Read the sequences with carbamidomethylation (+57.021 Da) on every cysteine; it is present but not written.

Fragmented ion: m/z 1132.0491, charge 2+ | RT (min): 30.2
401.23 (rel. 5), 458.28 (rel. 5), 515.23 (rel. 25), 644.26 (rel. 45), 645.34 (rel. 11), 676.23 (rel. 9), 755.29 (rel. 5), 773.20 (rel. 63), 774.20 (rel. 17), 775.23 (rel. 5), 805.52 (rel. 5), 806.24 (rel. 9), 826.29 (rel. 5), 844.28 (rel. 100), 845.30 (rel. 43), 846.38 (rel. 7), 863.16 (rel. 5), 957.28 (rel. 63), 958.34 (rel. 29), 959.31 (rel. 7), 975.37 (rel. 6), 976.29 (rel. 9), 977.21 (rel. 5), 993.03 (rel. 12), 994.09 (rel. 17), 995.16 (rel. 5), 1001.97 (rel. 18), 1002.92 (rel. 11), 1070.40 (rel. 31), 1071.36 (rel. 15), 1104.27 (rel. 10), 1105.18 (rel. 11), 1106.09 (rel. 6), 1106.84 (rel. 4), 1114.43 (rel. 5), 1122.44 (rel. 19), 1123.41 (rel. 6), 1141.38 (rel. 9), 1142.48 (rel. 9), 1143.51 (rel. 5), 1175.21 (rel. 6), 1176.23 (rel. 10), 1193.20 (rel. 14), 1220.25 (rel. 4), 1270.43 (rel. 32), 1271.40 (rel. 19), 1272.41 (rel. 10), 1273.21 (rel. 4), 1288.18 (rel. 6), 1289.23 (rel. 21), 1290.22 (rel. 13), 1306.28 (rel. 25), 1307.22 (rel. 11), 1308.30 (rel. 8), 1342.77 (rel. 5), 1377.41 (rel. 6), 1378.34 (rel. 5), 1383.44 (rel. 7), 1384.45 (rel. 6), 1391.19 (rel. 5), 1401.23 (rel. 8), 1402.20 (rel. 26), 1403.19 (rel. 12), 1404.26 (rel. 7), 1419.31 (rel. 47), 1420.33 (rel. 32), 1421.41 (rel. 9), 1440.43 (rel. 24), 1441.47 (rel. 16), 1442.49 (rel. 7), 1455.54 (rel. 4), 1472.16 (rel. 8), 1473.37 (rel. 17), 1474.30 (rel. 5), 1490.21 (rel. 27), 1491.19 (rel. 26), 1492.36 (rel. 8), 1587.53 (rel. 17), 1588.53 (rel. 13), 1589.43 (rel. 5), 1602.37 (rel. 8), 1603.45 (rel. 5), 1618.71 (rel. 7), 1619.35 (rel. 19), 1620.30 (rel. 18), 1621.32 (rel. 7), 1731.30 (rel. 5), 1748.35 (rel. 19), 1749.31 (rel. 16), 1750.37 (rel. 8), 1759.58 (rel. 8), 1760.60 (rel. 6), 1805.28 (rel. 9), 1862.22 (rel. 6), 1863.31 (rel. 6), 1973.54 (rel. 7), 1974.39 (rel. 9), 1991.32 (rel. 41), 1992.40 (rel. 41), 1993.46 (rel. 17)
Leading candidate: LFNEGDFGLEALLAEEGGEPR 99%
Chemical formula: C100H151N25O35
Calculated monoisotopic mass: 2262.0804 Da
Matched intensity: 58%
Backbone bonds with an ion: 15 of 20
Annotated peaks: 844.28 y8 | 957.28 y9 | 773.20 y7 | 1419.31 b13 | 644.26 y6 | 845.30 y8 isotope | 1420.33 b13 isotope | 1270.43 y12 | 1070.40 y10 | 958.34 y9 isotope | 515.23 y5 | 1306.28 b12 | 1440.43 y14 | 1122.44 b10 | 1271.40 y12 isotope | 1001.97 y19²⁺ | 774.20 y7 isotope | 1587.53 y15 | 1441.47 y14 isotope | 1071.36 y10 isotope | 1193.20 b11 | 1588.53 y15 isotope | 993.03 y19-H2O²⁺ or b9 | 645.34 y6 isotope | 1307.22 b12 isotope | 1104.27 b10-H2O | 976.29 b9-NH3 | 676.23 b6 | 1141.38 y11 | 806.24 b7-NH3 | 1759.58 y17 | 1383.44 y13 | 1384.45 y13 isotope | 1760.60 y17 isotope | 975.37 b9-H2O | 458.28 y4 | 977.21 b9-NH3 isotope | 755.29 y7-H2O | 401.23 y3 | 826.29 y8-H2O | 863.16 b8-NH3

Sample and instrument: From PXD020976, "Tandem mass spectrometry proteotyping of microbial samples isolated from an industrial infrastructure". Cell pellets lysed in LDS buffer with bead-beating, short SDS-PAGE migration, in-gel trypsin digestion, nanoLC C18 gradient, LTQ-Orbitrap XL MS/MS. Protein cleavage by trypsin. Expect fragment mass errors of up to 0.5 m/z.